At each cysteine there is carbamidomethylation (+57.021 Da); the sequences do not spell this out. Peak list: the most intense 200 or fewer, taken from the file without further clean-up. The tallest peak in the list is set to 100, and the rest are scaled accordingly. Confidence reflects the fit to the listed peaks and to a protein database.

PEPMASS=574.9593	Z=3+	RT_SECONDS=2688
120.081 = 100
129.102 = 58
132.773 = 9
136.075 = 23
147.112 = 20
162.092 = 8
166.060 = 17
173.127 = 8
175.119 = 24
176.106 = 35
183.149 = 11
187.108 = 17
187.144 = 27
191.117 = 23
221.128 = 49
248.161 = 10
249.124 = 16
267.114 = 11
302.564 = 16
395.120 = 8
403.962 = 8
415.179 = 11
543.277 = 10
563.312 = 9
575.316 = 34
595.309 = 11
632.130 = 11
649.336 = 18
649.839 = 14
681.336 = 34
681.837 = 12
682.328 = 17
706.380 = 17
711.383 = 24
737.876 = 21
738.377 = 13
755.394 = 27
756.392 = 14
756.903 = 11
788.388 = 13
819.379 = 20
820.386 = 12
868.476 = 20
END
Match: FTIGDEKLHNVFM[Oxidation]R
Estimated confidence: 99%
Mods: oxidation on M13; Theoretical neutral mass: 1721.8559 Da; Bonds covered: 7 of 13; Observed mass: 1721.856 Da; Residues the ladder does not order: G4-D5, E6-L8, N10-M13
Interpreted peaks:
- immonium F, 120.081
- y_1, 175.119
- a_2, 221.128
- b_2, 249.124
- int. IGDE, 415.179
- y_9-CH4SO++, 563.312
- y_9++, 595.309
- y_11-CH4SO++, 649.336
- y_11-CH4SO++ isotope, 649.839
- y_11++, 681.336
- y_11++ isotope, 681.837
- y_5, 682.328
- y_12++, 737.876
- y_12++ isotope, 738.377
- y_6-CH4SO, 755.394
- y_6-CH4SO isotope, 756.392
- y_13++, 788.388
- y_6, 819.379
- y_6 isotope, 820.386
- y_7-CH4SO, 868.476

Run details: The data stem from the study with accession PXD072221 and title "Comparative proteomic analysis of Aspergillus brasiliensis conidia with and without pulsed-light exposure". Sample from Aspergillus brasiliensis CBS 101740. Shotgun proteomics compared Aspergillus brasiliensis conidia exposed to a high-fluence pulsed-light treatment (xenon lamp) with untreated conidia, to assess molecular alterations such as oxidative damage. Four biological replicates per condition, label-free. Peptides were produced with trypsin as the protease. Note that the instrument was Q Exactive HF.